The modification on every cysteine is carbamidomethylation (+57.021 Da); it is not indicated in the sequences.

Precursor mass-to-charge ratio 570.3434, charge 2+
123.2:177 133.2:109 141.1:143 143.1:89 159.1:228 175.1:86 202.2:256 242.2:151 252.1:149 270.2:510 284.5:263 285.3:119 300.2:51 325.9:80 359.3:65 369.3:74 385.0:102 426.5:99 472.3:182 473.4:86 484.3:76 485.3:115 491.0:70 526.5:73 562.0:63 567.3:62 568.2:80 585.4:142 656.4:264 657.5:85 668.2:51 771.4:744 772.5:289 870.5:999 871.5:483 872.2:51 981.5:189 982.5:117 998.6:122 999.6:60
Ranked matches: {"(ac)-VQVDAILALR": "very likely, 85%"}
Mods: acetylation on the N-terminus
Elemental formula: C51H90N14O15
Precursor mass error: +1.1 ppm
Bonds covered: 8 of 9
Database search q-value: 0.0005
Measured neutral mass: 1138.672 Da
Order not fixed by the main ion series: A8-L9
Peaks accounted for:
870.5,y8
771.4,y7
270.2,b2
871.5,y8 isotope
772.5,y7 isotope
656.4,y6
981.5,y9-NH3
472.3,y4
242.2,a2
252.1,b2-H2O
585.4,y5
998.6,y9
982.5,y9-NH3 isotope
175.1,y1
657.5,y6 isotope
484.3,b4
369.3,b3
491.0,y9-H2O 2+
359.3,y3
567.3,y5-H2O
999.6,y9 isotope

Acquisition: Sample species: Danio rerio. Experimental condition: material: extracellular vesicles. Digest: trypsin. The instrument in this experiment was LTQ Orbitrap; ions were fragmented by HCD. The fragment scans are low resolution (about ±0.5 m/z).